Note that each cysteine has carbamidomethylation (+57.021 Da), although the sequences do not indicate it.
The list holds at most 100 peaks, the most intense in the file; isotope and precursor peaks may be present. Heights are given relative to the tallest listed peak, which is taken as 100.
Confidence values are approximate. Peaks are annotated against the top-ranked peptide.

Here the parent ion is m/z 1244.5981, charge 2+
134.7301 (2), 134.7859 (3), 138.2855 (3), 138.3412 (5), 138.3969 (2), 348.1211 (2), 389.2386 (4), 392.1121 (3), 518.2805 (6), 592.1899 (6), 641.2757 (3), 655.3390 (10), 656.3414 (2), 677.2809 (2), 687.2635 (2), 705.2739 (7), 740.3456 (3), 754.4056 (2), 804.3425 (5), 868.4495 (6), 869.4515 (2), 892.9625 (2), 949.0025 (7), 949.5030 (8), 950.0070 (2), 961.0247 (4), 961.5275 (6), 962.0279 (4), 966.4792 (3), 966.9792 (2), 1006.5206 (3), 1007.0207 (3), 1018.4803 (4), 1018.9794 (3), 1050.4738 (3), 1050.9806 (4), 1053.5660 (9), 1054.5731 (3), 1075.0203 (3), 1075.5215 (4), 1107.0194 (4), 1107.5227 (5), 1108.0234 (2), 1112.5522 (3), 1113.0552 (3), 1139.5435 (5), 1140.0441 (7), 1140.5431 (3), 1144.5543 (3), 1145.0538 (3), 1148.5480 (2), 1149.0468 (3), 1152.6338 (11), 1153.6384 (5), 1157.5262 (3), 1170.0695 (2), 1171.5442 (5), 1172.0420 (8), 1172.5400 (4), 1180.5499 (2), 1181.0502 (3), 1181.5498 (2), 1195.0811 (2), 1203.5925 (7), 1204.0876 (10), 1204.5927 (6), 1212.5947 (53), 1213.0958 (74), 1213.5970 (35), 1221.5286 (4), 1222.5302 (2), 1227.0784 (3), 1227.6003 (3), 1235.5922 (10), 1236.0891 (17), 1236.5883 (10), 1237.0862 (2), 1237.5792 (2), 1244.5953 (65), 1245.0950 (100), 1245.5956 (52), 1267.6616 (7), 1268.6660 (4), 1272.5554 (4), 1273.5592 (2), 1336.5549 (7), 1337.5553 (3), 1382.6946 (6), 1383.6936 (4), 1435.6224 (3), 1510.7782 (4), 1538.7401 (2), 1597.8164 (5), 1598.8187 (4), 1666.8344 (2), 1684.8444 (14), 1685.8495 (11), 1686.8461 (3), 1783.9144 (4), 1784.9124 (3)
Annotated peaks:
| m/z | ion |
|---|---|
| 389.24 | y3 +LEK |
| 518.28 | y4 +E |
| 655.34 | y5 +H |
| 754.41 | y6 +V |
| 868.45 | y7 +N |
| 1053.57 | y9 +GK |
| 1152.63 | y10 +V |
| 1267.66 | y11 +D |
| 1382.69 | y12 +D |
| 1510.78 | y13 +K |
| 1597.82 | y14 +S |
| 1684.84 | y15 +S |
| 1783.91 | y16 +V |
| 949.00 | y17++ +L |
| 1006.52 | y18++ +D |
| 1144.55 | y20++ +M[+15.9949]E |
| 348.12 | b3 +AEM[+15.9949] |
| 592.19 | b5 +ED |
| 705.27 | b6 +L |
| 804.34 | b7 +V |
| 1221.53 | b11 |
| 1336.55 | b12 +D |
| 1435.62 | b13 +V |
| 1050.47 | b19++ |
| 1107.02 | b20++ +L |
| 1171.54 | b21++ +E |
| 1666.83 | y15-H2O |
| 1112.55 | y20-CH4SO++ |
| 641.28 | b6-CH4SO |
| 687.26 | b6-H2O |
| 740.35 | b7-CH4SO |
| 1157.53 | b11-CH4SO |
| 1272.56 | b12-CH4SO |
| 677.28 | a6 |
| 1212.59 | precursor-CH4SO++ |
| 1235.59 | precursor-H2O++ |
| 1236.09 | precursor-NH3++ |
| 1244.60 | precursor++ |
| 392.11 | internal M[+15.9949]ED |
| 656.34 | y5 isotope |
| 869.45 | y7 isotope |
| 949.50 | y17++ isotope |
| 950.01 | y17++ 2nd isotope |
| 1007.02 | y18++ isotope |
| 1050.98 | b19++ isotope |
| 1054.57 | y9 isotope |
| 1107.52 | b20++ isotope |
| 1108.02 | b20++ 2nd isotope |
| 1113.06 | y20-CH4SO++ isotope |
| 1145.05 | y20++ isotope |
| 1153.64 | y10 isotope |
| 1172.04 | b21++ isotope |
| 1172.54 | b21++ 2nd isotope |
| 1213.10 | precursor-CH4SO++ isotope |
| 1213.60 | precursor-CH4SO++ 2nd isotope |
| 1222.53 | b11 isotope |
| 1236.59 | precursor-NH3++ isotope |
| 1237.09 | precursor-NH3++ 2nd isotope |
| 1237.58 | precursor-NH3++ 3rd isotope |
| 1245.10 | precursor++ isotope |
| 1245.60 | precursor++ 2nd isotope |
| 1268.67 | y11 isotope |
| 1273.56 | b12-CH4SO isotope |
| 1337.56 | b12 isotope |
| 1383.69 | y12 isotope |
| 1598.82 | y14 isotope |
| 1685.85 | y15 isotope |
| 1686.85 | y15 2nd isotope |
| 1784.91 | y16 isotope |
Possible sequences:
#1 AEM[+15.9949]EDLVSSKDDVGKNVHELEK - high
PTMs: oxidation on M3; Calculated monoisotopic mass: 2487.1799 Da; Matched intensity: 86%; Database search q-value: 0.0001; From protein: Myosin-11 (MYH11, P35749); Position in protein: 1511-1532; Species: Homo sapiens; Precursor neutral mass: 2487.182 Da; Order not shown by the fragments: A1-E2, G14-K15

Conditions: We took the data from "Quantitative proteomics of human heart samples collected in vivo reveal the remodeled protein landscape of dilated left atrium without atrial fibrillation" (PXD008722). The origin of the sample is Homo sapiens. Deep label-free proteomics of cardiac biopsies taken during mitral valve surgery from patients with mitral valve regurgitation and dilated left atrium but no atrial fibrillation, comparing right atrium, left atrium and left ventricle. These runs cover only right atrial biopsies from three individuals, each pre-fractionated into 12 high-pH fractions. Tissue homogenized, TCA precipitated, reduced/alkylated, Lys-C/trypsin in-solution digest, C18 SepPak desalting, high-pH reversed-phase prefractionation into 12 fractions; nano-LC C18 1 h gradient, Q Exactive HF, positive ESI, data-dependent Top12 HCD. Sample details: material: right atrium biopsy; clinical group: mitral valve regurgitation; fraction: 9. enzyme=trypsin. Peptides were fragmented with HCD.